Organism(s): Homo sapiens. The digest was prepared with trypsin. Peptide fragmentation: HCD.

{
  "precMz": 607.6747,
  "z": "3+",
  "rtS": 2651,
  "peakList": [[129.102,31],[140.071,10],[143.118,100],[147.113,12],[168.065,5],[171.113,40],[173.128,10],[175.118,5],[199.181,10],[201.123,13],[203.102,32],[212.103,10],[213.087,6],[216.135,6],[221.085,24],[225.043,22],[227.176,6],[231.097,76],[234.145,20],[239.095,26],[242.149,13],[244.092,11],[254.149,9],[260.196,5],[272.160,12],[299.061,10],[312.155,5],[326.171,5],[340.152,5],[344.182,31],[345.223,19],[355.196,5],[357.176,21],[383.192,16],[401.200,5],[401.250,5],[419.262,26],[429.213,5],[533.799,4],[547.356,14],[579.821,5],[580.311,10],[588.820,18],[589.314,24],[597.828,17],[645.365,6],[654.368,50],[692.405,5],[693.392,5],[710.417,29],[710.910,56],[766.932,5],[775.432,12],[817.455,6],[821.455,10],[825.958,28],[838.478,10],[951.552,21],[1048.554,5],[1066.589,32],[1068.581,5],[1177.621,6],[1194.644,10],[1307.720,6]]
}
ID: AVTEILQDIQYKGKSK
Confidence: 0.99
Competing matches: -
Formula: C81H137N21O26 | Precursor error: -1.1 ppm | Bonds covered: 13 of 15 | From protein: Carbonic anhydrase-related protein (CA8, P35219) | Species: Homo sapiens
Explained peaks: {"129.102": "y1-H2O", "143.118": "a2", "147.113": "y1", "171.113": "b2", "173.128": "int(VT-CO)", "199.181": "int(IL-CO)", "201.123": "int(VT)", "203.102": "int(TE-CO)", "213.087": "int(TE-H2O)", "216.135": "y2-H2O", "227.176": "int(IL)", "231.097": "int(TE)", "234.145": "y2", "242.149": "int(LQ)", "244.092": "int(QD)", "254.149": "b3-H2O", "272.160": "b3", "326.171": "int(TEI-H2O)", "344.182": "int(TEI)", "357.176": "int(LQD)", "383.192": "b4-H2O", "401.200": "b4", "401.250": "y4-H2O", "419.262": "y4", "533.799": "y9++", "547.356": "y5", "588.820": "y10-H2O++", "589.314": "y10-NH3++", "597.828": "y10++", "645.365": "y11-H2O++", "654.368": "y11++", "692.405": "y6-H2O", "693.392": "y6-NH3", "710.417": "y6", "710.910": "y12++", "775.432": "y13++", "821.455": "y7-NH3", "825.958": "y14++", "838.478": "y7", "951.552": "y8", "1066.589": "y9", "1177.621": "y10-NH3", "1194.644": "y10", "1307.720": "y11"}